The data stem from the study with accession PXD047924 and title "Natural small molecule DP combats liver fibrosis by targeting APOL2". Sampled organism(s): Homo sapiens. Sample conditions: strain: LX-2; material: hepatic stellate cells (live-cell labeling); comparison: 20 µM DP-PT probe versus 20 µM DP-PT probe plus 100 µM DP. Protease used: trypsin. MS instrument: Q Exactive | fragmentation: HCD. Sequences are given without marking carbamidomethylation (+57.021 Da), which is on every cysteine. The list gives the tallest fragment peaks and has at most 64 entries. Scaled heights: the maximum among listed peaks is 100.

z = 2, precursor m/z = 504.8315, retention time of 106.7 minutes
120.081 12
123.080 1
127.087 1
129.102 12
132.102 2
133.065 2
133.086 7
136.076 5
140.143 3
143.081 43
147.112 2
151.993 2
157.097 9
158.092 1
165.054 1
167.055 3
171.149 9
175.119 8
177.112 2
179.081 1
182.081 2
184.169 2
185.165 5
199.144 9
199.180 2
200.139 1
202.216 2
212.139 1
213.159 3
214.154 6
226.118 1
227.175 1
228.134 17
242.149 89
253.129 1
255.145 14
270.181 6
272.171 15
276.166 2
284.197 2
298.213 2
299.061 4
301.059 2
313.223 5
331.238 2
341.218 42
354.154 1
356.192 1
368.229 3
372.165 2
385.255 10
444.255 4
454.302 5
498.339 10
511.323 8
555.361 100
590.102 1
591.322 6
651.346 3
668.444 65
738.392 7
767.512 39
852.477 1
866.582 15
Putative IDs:
1. [+43.0058]-VVVLGLLPR (fairly confident, 90%)
Monoisotopic mass: 1007.6492 Da | Precursor mass error: -0.7 ppm | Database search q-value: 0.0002 | Species: Homo sapiens | Precursor neutral mass: 1007.648 Da | Residues the ladder does not order: none
Labelled peaks:
120.081 12 none
123.080 1 none
127.087 1 none
129.102 12 none
132.102 2 none
133.065 2 none
133.086 7 none
136.076 5 none
140.143 3 none
143.081 43 b1
147.112 2 none
151.993 2 none
157.097 9 none
158.092 1 y1-NH3
165.054 1 none
167.055 3 none
171.149 9 internal-VV-CO
175.119 8 y1
177.112 2 none
179.081 1 none
182.081 2 none
184.169 2 none
185.165 5 internal-VL-CO
199.144 9 internal-VV
199.180 2 internal-LL-CO
200.139 1 none
202.216 2 none
212.139 1 none
213.159 3 internal-VL
214.154 6 a2
226.118 1 none
227.175 1 internal-LL
228.134 17 none
242.149 89 b2
253.129 1 none
255.145 14 y2-NH3
270.181 6 internal-VLG
272.171 15 y2
276.166 2 none
284.197 2 internal-LGL
298.213 2 none
299.061 4 none
301.059 2 none
313.223 5 a3
331.238 2 none
341.218 42 b3
354.154 1 none
356.192 1 none
368.229 3 y3-NH3
372.165 2 none
385.255 10 y3
444.255 4 none
454.302 5 b4
498.339 10 y4
511.323 8 b5
555.361 100 y5
590.102 1 none
591.322 6 none
651.346 3 none
668.444 65 y6
738.392 7 none
767.512 39 y7
852.477 1 none
866.582 15 y8